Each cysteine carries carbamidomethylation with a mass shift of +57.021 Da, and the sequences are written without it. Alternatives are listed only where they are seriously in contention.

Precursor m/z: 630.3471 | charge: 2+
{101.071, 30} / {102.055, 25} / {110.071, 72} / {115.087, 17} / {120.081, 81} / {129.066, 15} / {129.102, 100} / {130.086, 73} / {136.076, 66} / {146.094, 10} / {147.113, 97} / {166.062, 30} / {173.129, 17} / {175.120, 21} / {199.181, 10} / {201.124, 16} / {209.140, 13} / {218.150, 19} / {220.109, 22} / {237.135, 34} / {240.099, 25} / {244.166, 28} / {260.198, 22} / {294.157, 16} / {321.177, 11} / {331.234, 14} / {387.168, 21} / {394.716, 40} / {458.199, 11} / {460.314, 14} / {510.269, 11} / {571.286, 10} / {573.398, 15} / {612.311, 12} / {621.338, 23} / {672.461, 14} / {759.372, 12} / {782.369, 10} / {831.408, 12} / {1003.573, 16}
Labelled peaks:
* 101.071 = a1
* 102.055 = immonium E
* 129.102 = y1-H2O
* 130.086 = y1-NH3
* 147.113 = y1
* 240.099 = b2-NH3
* 260.198 = y2
* 460.314 = y4
* 573.398 = y5
* 621.338 = parent-H2O++
* 672.461 = y6
* 782.369 = b7-H2O
* 1003.573 = y9
ID: QQSDEVLTVIK [99%]
Modified residues: none
Precursor mass error: +2.2 ppm
Intensity explained: 42%
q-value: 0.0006
From protein: Spondin-1 (SPON1, Q9HCB6)
Order not fixed by the main ion series: S3-E5, T8-V9

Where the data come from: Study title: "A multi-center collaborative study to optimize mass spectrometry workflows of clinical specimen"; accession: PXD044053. Sample origin: Homo sapiens. Cleavage enzyme: trypsin. Peptides were fragmented with HCD.